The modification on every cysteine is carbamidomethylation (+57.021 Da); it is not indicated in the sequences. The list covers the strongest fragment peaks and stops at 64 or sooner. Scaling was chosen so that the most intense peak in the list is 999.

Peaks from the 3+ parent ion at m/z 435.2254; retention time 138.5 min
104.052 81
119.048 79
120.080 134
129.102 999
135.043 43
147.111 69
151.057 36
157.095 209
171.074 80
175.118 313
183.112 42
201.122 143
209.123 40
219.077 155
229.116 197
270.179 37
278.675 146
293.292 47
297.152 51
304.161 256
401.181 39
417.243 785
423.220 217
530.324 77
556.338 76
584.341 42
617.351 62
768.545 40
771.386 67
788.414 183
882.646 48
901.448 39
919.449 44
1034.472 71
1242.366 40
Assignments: 104.052 [imm M], 129.102 [a2], 157.095 [b2], 175.118 [y1], 183.112 [int SL-H2O], 201.122 [int SL], 209.123 [y3++], 229.116 [int ID], 270.179 [b3], 304.161 [y2], 417.243 [y3], 530.324 [y4], 617.351 [y5], 771.386 [y7-NH3], 788.414 [y7], 901.448 [y8-H2O], 919.449 [y8], 1034.472 [y9]
Peptide call: GVIDMGNSLIER
How sure: 0.99
Monoisotopic mass: 1302.6602 Da
Bond coverage: 9 of 11
Residues the ladder does not order: G1-V2, G6-N7

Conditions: The sample material stems from Homo sapiens. Recorded for this sample: material: colorectal tissue, microdissected cells (FFPE); clinical group: adenoma. Proteins were digested with trypsin. Fragmentation method: HCD.